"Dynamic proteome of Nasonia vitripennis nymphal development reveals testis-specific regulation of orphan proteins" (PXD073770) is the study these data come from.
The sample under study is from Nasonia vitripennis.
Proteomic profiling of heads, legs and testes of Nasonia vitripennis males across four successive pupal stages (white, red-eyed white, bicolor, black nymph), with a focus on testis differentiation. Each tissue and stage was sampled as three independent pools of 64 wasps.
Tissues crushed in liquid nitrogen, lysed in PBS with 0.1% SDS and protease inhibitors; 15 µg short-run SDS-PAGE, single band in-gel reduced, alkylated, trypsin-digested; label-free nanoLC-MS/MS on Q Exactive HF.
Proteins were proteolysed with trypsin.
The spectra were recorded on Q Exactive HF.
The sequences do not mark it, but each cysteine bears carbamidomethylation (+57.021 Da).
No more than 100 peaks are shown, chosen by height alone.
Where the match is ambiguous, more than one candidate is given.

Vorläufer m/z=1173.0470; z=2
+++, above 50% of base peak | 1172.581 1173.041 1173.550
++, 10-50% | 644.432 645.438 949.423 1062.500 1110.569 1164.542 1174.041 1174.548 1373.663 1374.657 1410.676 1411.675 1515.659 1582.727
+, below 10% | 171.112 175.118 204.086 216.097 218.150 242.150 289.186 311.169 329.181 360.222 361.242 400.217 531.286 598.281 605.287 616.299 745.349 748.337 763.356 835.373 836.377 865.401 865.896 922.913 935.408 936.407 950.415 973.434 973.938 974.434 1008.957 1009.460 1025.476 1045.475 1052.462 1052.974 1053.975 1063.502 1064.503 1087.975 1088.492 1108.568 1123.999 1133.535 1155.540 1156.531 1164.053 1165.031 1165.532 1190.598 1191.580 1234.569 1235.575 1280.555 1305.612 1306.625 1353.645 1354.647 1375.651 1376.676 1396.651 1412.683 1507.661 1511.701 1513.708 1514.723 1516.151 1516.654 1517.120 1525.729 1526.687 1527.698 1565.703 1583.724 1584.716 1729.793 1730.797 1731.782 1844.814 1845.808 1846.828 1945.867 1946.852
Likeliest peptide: VAASATDFGN(+0.98)GYKLNSGCGNAAAK, 99%
Modified residues: deamidation on N10
Intensity explained: 53%
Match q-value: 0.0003
Source protein: Apolipophorins (100120378, A0A7M7G5E8)
Location: 2958-2981
Organism: Nasonia vitripennis
Residues the ladder does not order: V1-A2, G17-C18, G19-N20, A23-K24
Fragment annotation:
mz,ion
218.150,y2
289.186,y3
360.222,y4
531.286,y6
748.337,y8
835.373,y9
949.423,y10
1062.500,y11
1190.598,y12
1353.645,y13
1410.676,y14
1525.729,y15
1582.727,y16
1729.793,y17
865.401,y17²⁺
1844.814,y18
922.913,y18²⁺
1945.867,y19
973.434,y19²⁺
1008.957,y20²⁺
1052.462,y21²⁺
1087.975,y22²⁺
171.112,b2
242.150,b3
329.181,b4
400.217,b5
616.299,b7
763.356,b8
935.408,b10
1396.651,b14
1045.475,y11-NH3
1565.703,y16-NH3
311.169,b4-H2O
598.281,b7-H2O
745.349,b8-H2O
1164.053,precursor-H2O²⁺
1164.542,precursor-NH3²⁺
1173.041,precursor²⁺
836.377,y9 isotope
865.896,y17²⁺ isotope
936.407,b10 isotope
973.938,y19²⁺ isotope
974.434,y19²⁺ 2nd isotope
1009.460,y20²⁺ isotope
1063.502,y11 isotope
1064.503,y11 2nd isotope
1173.550,precursor²⁺ isotope
1354.647,y13 isotope
1411.675,y14 isotope
1412.683,y14 2nd isotope
1583.724,y16 isotope
1584.716,y16 2nd isotope
1730.797,y17 isotope
1845.808,y18 isotope